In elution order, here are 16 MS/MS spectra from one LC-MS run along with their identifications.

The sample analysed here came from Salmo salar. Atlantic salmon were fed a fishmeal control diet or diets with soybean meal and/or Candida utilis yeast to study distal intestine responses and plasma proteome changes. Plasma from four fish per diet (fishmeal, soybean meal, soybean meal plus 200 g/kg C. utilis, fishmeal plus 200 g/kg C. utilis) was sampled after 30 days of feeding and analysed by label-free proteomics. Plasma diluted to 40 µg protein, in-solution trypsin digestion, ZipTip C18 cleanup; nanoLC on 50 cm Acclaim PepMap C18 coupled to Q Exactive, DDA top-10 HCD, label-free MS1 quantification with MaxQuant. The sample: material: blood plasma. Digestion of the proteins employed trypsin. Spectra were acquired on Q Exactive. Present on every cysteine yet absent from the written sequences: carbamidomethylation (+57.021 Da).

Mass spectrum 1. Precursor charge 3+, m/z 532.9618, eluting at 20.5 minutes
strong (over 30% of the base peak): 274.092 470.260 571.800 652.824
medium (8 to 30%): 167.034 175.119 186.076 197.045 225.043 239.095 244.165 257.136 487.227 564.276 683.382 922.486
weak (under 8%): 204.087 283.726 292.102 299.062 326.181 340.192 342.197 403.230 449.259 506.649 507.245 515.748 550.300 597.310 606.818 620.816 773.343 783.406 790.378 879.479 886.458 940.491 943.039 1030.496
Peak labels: [(244.17, "y2"), (487.23, "b4"), (1030.50, "b9"), (515.75, "b9^2+"), (564.28, "b10^2+"), (620.82, "b11^2+")]
Likeliest peptide: SRQDTQGKEPIIPK, probability 90%

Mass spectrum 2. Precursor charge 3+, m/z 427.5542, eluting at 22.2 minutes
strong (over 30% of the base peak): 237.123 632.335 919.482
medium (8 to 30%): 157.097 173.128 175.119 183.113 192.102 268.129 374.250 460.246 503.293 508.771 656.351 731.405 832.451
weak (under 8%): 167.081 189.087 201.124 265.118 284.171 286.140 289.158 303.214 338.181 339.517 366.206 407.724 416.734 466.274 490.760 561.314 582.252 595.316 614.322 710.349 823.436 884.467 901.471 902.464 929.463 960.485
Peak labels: [(175.12, "y1"), (303.21, "y2"), (374.25, "y3"), (503.29, "y4"), (632.34, "y5"), (731.41, "y6"), (366.21, "y6^2+"), (832.45, "y7"), (416.73, "y7^2+"), (919.48, "y8"), (460.25, "y8^2+"), (508.77, "y9^2+"), (339.52, "y9^3+"), (265.12, "b2"), (614.32, "y5-H2O"), (407.72, "y7-H2O^2+"), (901.47, "y8-H2O"), (902.46, "y8-NH3"), (237.12, "a2"), (173.13, "internal-TV-CO"), (183.11, "internal-TV-H2O"), (189.09, "internal-ST"), (201.12, "internal-TV"), (268.13, "internal-PST-H2O"), (286.14, "internal-PST")]
Likeliest peptide: TYPSTVEEAKR, probability 99%

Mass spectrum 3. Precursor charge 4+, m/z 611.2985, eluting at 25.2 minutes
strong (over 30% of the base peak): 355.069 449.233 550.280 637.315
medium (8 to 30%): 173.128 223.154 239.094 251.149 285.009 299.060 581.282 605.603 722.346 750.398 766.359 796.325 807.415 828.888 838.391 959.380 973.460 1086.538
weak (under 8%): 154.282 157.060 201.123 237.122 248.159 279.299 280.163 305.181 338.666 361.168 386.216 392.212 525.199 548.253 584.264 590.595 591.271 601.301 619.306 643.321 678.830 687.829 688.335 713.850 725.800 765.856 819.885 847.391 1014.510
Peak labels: [(248.16, "y2"), (305.18, "y3"), (392.21, "y4"), (449.23, "y5"), (550.28, "y6"), (637.32, "y7"), (750.40, "y8"), (807.42, "y9"), (201.12, "b2"), (643.32, "b6"), (386.22, "b7^2+"), (687.83, "b14^2+"), (619.31, "y7-H2O"), (678.83, "b14-H2O^2+"), (722.35, "b15-H2O^2+"), (765.86, "b16-H2O^2+"), (766.36, "b16-NH3^2+"), (838.39, "b18-NH3^2+"), (173.13, "a2"), (688.34, "b14^2+ iso1")]
Likeliest peptide: VTGTHFKPSTSGSSSSSGLSTGSGTK, probability 90%

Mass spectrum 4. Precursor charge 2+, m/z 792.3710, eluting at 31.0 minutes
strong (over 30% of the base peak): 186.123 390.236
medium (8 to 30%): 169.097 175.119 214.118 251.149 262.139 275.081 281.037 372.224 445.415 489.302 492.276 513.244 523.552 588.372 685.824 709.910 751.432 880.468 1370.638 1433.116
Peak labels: [(262.14, "y2"), (390.24, "y3"), (489.30, "y4"), (588.37, "y5"), (751.43, "y6"), (880.47, "y7"), (1370.64, "y11"), (685.82, "y11^2+"), (214.12, "b2"), (372.22, "y3-H2O"), (186.12, "a2"), (275.08, "internal-CN")]
Likeliest peptide: NVCNSEEYVVKDK, probability 99%

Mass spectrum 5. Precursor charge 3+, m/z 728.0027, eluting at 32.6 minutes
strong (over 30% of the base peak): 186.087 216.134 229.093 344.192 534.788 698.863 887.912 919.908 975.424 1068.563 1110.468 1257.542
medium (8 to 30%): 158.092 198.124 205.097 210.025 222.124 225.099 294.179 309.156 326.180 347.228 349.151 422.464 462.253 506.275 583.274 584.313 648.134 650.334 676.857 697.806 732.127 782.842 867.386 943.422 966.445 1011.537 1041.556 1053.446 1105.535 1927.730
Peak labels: [(347.23, "y3"), (462.25, "y4"), (650.33, "y6"), (867.39, "y8"), (1053.45, "y10"), (1110.47, "y11"), (1257.54, "y12"), (697.81, "y13^2+"), (919.91, "y17^2+"), (216.13, "b2"), (344.19, "b3"), (975.42, "y18-NH3^2+"), (198.12, "b2-H2O"), (326.18, "b3-H2O"), (205.10, "internal-FG"), (225.10, "internal-SH")]
Likeliest peptide: SKQPIM(+15.99)SHFGGEGCSTDSIK, probability 99%

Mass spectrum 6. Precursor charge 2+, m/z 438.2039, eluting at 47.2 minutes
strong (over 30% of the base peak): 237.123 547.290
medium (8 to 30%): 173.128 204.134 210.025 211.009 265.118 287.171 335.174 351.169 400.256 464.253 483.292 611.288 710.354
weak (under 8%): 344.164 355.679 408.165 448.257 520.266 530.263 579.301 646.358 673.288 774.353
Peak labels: [(204.13, "y2"), (351.17, "y3"), (464.25, "y4"), (611.29, "y5"), (774.35, "y6"), (265.12, "b2"), (287.17, "y3-CH4SO"), (400.26, "y4-CH4SO"), (547.29, "y5-CH4SO"), (710.35, "y6-CH4SO"), (237.12, "a2")]
Likeliest peptide: TYM(+15.99)IM(+15.99)GK, probability 99%

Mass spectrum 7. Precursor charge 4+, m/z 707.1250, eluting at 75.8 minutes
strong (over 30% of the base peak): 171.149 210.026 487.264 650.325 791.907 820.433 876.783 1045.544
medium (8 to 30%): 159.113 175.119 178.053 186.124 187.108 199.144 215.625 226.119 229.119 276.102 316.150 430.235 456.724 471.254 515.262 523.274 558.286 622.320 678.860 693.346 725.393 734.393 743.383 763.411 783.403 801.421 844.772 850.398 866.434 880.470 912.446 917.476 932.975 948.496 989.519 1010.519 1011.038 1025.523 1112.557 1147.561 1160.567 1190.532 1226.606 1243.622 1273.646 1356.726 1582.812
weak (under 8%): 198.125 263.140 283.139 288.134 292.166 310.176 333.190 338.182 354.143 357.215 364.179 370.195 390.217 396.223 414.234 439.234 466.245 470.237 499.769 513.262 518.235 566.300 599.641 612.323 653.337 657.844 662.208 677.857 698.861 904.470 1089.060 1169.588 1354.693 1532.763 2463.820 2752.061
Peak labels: [(175.12, "y1"), (333.19, "y3"), (430.24, "y4"), (215.63, "y4^2+"), (487.26, "y5"), (650.33, "y6"), (763.41, "y7"), (820.43, "y8"), (948.50, "y9"), (1045.54, "y10"), (523.27, "y10^2+"), (1160.57, "y11"), (1273.65, "y12"), (199.14, "b2"), (470.24, "y5-NH3"), (1354.69, "y26-H2O^2+"), (171.15, "a2"), (226.12, "internal-GPA"), (283.14, "internal-PQG"), (357.22, "internal-KLD"), (396.22, "internal-PQGL"), (414.23, "internal-GKLD")]
Likeliest peptide: VVPEGIRTEELSGGKLDPQGLYGPASR, probability 90%

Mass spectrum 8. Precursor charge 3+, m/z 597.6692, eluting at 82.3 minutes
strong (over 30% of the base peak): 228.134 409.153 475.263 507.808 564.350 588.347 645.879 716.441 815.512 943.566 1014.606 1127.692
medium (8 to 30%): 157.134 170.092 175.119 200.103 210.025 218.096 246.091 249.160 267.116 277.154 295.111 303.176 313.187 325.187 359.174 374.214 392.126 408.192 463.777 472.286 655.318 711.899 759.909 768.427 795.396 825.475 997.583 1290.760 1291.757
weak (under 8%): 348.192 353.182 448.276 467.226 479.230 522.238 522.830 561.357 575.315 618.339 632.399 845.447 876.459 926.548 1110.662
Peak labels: [(175.12, "y1"), (303.18, "y2"), (374.21, "y3"), (475.26, "y4"), (588.35, "y5"), (716.44, "y6"), (815.51, "y7"), (943.57, "y8"), (472.29, "y8^2+"), (1014.61, "y9"), (507.81, "y9^2+"), (1127.69, "y10"), (564.35, "y10^2+"), (1290.76, "y11"), (645.88, "y11^2+"), (768.43, "y13^2+"), (926.55, "y8-NH3"), (463.78, "y8-NH3^2+"), (997.58, "y9-NH3"), (1110.66, "y10-NH3"), (759.91, "y13-NH3^2+"), (353.18, "b4-NH3"), (200.10, "internal-AQ"), (218.10, "internal-NM-CO"), (228.13, "internal-LN"), (246.09, "internal-NM"), (249.16, "internal-YI-CO"), (267.12, "internal-MY-CO"), (277.15, "internal-YI"), (295.11, "internal-MY"), (313.19, "internal-IAQ"), (348.19, "internal-YIA"), (359.17, "internal-LNM"), (409.15, "internal-NMY"), (479.23, "internal-MYIA"), (522.24, "internal-LNMY"), (1291.76, "y11 iso1")]
Likeliest peptide: AALNMYIAQVKLTAQR, probability 99%

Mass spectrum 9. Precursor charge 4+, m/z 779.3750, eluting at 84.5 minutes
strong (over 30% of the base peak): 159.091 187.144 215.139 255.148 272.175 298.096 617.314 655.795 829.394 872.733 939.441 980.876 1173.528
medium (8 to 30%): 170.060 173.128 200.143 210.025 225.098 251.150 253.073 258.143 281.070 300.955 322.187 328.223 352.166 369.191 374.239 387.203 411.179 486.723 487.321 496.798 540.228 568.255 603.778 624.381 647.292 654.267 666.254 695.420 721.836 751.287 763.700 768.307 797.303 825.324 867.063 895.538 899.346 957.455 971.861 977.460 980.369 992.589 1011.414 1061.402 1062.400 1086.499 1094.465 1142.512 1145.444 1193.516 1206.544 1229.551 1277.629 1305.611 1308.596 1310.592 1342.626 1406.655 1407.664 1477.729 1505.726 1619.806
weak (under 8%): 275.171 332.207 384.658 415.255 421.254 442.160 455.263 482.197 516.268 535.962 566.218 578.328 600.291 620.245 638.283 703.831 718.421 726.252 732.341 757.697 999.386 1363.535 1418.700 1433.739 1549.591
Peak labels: [(516.27, "y4"), (617.31, "y5"), (732.34, "y6"), (829.39, "y7"), (957.46, "y8"), (1086.50, "y9"), (1173.53, "y10"), (1310.59, "y11"), (655.80, "y11^2+"), (387.20, "b3"), (600.29, "y5-NH3"), (939.44, "y8-H2O"), (647.29, "y11-NH3^2+"), (369.19, "b3-H2O"), (272.18, "a2"), (482.20, "internal-HSEQ"), (159.09, "immonium W")]
Likeliest peptide: WLSLPDDERPYVYAVHSEQPDTFGHR, probability 90%
Another precursor seems to contribute: CHLENDMYTMSHYYDYPSIAHLVQK (4+, m/z 779.60): y2 275.17, b2 298.10, y3 374.24, b3 411.18, y4 487.32, y5 624.38, b5 654.27, y6 695.42, y8 895.54, y9 992.59, y12 1433.74

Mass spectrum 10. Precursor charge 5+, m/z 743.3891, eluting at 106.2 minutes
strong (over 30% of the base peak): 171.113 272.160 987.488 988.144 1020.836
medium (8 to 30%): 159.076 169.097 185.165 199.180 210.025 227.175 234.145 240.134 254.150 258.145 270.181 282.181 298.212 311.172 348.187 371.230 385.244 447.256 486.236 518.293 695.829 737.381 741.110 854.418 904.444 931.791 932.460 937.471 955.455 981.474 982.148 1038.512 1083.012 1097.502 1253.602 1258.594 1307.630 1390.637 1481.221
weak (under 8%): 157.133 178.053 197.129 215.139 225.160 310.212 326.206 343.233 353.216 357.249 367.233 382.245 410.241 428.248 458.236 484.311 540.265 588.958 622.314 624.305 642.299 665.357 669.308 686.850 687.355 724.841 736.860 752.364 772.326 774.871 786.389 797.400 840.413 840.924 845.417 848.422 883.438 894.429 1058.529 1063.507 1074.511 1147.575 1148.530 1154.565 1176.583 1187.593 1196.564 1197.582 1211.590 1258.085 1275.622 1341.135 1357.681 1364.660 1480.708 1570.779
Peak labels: [(234.15, "y2"), (348.19, "y3"), (447.26, "y4"), (518.29, "y5"), (665.36, "y6"), (937.47, "y9"), (1097.50, "y10"), (1196.56, "y11"), (1253.60, "y12"), (1390.64, "y13"), (695.83, "y13^2+"), (752.36, "y14^2+"), (1275.62, "y23^2+"), (1480.71, "y27^2+"), (987.49, "y27^3+"), (171.11, "b2"), (270.18, "b3"), (428.25, "b5"), (410.24, "b5-H2O"), (240.13, "internal-VSA-H2O"), (254.15, "internal-SAL-H2O"), (258.15, "internal-VSA"), (272.16, "internal-SAL"), (282.18, "internal-PAL"), (298.21, "internal-ALI"), (310.21, "internal-IVP"), (371.23, "internal-IVSA"), (385.24, "internal-SALI"), (540.27, "internal-PALEE"), (669.31, "internal-PALEEE"), (1481.22, "y27^2+ iso1")]
Likeliest peptide: GIVSALIVPALEEEKNKDMATLHGVCGTNFAVNSK, probability 90%

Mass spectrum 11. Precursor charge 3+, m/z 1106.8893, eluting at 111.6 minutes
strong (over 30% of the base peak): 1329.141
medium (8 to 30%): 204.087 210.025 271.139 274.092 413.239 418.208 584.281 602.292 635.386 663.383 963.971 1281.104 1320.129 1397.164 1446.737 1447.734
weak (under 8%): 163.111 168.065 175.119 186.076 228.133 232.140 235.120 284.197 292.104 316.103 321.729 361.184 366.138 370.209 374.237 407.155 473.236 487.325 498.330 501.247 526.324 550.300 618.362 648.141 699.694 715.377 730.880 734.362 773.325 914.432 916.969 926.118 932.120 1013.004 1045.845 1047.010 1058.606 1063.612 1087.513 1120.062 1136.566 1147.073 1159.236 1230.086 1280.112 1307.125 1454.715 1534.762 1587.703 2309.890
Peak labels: [(175.12, "y1"), (232.14, "y2"), (361.18, "y3"), (1136.57, "y20^2+"), (1280.11, "y23^2+"), (1397.16, "y25^2+"), (284.20, "b3"), (413.24, "b4"), (526.32, "b5"), (663.38, "b6"), (914.43, "y8-NH3"), (1320.13, "y24-NH3^2+"), (498.33, "a5"), (635.39, "a6")]
Likeliest peptide: LAVELHPTGEVTEYTATIGYEIVREGEEGR, probability 90%

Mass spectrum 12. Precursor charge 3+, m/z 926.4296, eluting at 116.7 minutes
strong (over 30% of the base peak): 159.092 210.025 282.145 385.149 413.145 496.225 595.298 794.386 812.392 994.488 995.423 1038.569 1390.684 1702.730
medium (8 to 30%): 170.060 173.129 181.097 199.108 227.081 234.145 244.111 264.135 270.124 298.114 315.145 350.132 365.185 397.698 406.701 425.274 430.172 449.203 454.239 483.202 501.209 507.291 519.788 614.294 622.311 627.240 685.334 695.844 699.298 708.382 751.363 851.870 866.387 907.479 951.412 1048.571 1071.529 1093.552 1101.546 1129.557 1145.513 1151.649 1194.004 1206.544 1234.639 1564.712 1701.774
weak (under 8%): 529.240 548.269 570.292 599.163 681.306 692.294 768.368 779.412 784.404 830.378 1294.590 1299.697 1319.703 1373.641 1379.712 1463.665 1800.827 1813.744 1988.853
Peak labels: [(234.15, "y2"), (365.19, "y3"), (496.23, "y4"), (595.30, "y5"), (708.38, "y6"), (779.41, "y7"), (1071.53, "y9"), (1463.67, "y12"), (1564.71, "y13"), (1701.77, "y14"), (1800.83, "y15"), (244.11, "b2"), (315.15, "b3"), (430.17, "b4"), (529.24, "b5"), (449.20, "internal-VDAY"), (159.09, "immonium W")]
Likeliest peptide: WGADVDAYVVHTNYDEYAIVMMSK, probability 90%

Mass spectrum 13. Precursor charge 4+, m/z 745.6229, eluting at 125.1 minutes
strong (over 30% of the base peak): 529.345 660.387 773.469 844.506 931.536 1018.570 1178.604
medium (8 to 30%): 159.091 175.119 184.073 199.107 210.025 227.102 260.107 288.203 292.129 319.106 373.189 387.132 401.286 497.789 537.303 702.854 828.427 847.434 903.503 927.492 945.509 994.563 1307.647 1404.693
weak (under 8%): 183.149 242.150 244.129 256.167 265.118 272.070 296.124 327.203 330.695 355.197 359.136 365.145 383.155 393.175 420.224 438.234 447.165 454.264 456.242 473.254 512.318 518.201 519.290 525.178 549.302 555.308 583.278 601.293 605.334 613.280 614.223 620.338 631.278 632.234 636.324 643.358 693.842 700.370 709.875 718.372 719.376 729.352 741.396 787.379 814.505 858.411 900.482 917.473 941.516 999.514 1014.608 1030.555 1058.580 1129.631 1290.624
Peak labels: [(175.12, "y1"), (288.20, "y2"), (401.29, "y3"), (529.35, "y4"), (660.39, "y5"), (330.70, "y5^2+"), (773.47, "y6"), (844.51, "y7"), (931.54, "y8"), (1018.57, "y9"), (1178.60, "y10"), (1307.65, "y11"), (1404.69, "y12"), (702.85, "y12^2+"), (244.13, "b3"), (454.26, "b5"), (555.31, "b6"), (718.37, "b7"), (945.51, "b9"), (1058.58, "b10"), (1129.63, "b11"), (512.32, "y4-NH3"), (643.36, "y5-NH3"), (1290.62, "y11-NH3"), (693.84, "y12-H2O^2+"), (537.30, "b6-H2O"), (700.37, "b7-H2O"), (828.43, "b8-H2O"), (927.49, "b9-H2O"), (199.11, "internal-TP"), (227.10, "internal-PE"), (242.15, "internal-QI"), (260.11, "internal-MQ"), (265.12, "internal-TY"), (292.13, "internal-YQ"), (319.11, "internal-CGT"), (355.20, "internal-SGPL"), (373.19, "internal-IMQ"), (387.13, "internal-PEC"), (393.18, "internal-TYQ"), (447.17, "internal-QCGT"), (632.23, "internal-PECSSA")]
Likeliest peptide: VSGPLTYQVLAQCGTPECSSAIMQILR, probability 99%

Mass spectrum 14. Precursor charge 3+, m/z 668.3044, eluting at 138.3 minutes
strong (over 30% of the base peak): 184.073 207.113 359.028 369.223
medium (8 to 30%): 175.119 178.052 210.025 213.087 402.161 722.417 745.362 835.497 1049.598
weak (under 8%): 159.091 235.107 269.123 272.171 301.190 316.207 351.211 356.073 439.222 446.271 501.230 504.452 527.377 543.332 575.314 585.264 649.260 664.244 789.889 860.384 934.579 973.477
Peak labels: [(175.12, "y1"), (272.17, "y2"), (369.22, "y3"), (745.36, "y6"), (860.38, "y7"), (973.48, "y8"), (235.11, "b2"), (351.21, "y3-H2O"), (207.11, "a2"), (649.26, "internal-PDFAM(+15.99)A")]
Likeliest peptide: SFPDFAM(+15.99)AFLDFNDPPR, probability 90%

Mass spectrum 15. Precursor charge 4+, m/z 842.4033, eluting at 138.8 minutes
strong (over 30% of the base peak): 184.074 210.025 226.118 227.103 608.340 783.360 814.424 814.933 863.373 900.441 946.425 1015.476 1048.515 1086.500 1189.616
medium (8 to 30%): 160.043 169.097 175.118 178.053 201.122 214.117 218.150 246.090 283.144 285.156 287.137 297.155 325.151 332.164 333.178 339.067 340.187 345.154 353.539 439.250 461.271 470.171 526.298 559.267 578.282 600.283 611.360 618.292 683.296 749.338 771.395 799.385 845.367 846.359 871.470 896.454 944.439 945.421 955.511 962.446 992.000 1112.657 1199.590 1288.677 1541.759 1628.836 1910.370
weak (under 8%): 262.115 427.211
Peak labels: [(218.15, "y2"), (333.18, "y3"), (461.27, "y4"), (608.34, "y5"), (771.40, "y6"), (900.44, "y7"), (1015.48, "y8"), (1086.50, "y9"), (1199.59, "y10"), (1541.76, "y13"), (287.14, "b3"), (618.29, "b6"), (749.34, "b7"), (863.37, "b8"), (962.45, "b9"), (201.12, "y2-NH3"), (600.28, "b6-H2O"), (845.37, "b8-H2O"), (846.36, "b8-NH3"), (944.44, "b9-H2O"), (945.42, "b9-NH3"), (226.12, "internal-PAG"), (285.16, "internal-GLN"), (297.16, "internal-PAGA"), (332.16, "internal-MSI")]
Likeliest peptide: QSAMSIMNVFYPAGASGLNDLIADEYFKDAK, probability 99%

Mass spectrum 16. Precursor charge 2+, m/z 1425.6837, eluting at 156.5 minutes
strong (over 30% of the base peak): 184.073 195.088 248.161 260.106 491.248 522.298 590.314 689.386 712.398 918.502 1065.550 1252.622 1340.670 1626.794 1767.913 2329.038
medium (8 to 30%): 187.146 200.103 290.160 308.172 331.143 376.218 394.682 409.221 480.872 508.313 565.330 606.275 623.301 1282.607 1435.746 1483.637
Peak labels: [(248.16, "y2"), (508.31, "y4"), (565.33, "y5"), (712.40, "y6"), (2329.04, "y20"), (195.09, "b2"), (308.17, "b3"), (409.22, "b4"), (522.30, "b5"), (1252.62, "b11"), (290.16, "b3-H2O")]
Likeliest peptide: HGITIMNQIDECVGNLDDLFGFLTK, probability 90%